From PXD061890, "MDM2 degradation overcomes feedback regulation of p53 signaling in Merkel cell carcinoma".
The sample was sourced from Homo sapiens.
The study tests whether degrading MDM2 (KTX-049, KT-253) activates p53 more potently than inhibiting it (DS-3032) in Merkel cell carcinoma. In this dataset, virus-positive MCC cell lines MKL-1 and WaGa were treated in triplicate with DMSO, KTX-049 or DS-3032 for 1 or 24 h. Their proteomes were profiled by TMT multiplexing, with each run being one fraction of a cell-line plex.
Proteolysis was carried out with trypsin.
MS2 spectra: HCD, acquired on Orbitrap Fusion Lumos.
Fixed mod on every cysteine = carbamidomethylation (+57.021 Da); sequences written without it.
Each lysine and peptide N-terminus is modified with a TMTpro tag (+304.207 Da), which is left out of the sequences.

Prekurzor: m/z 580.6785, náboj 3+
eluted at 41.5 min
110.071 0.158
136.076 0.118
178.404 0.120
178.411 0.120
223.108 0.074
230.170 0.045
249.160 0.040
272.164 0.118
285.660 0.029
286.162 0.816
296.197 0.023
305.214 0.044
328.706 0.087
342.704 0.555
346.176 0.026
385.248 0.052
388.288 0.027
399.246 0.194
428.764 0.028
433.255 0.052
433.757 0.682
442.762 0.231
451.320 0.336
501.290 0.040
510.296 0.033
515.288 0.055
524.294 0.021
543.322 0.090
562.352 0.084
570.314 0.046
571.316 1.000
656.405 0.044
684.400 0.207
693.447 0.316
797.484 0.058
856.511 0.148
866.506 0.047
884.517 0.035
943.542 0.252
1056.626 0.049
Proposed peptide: EHLLSYLEK [confident, 99%]
Error: +1.3 ppm
Backbone bonds with an ion: 6 of 8
Protein match: Tropomodulin-3 (TMOD3, Q9NYL9)
Location: 67-75
Species: Homo sapiens
Stretches of unproven order: E1-H2, L7-E8
Assignments: 110.071 H immonium, 136.076 Y immonium, 286.162 b2 2+, 305.214 cleaved tag, 342.704 b3 2+, 399.246 b4 2+, 433.757 b5-H2O 2+, 442.762 b5 2+, 451.320 y1, 515.288 b6-H2O 2+, 524.294 b6 2+, 543.322 a2, 562.352 y2-H2O, 571.316 b2, 656.405 a3, 684.400 b3, 693.447 y3, 797.484 b4, 856.511 y4, 866.506 b5-H2O, 884.517 b5, 943.542 y5, 1056.626 y6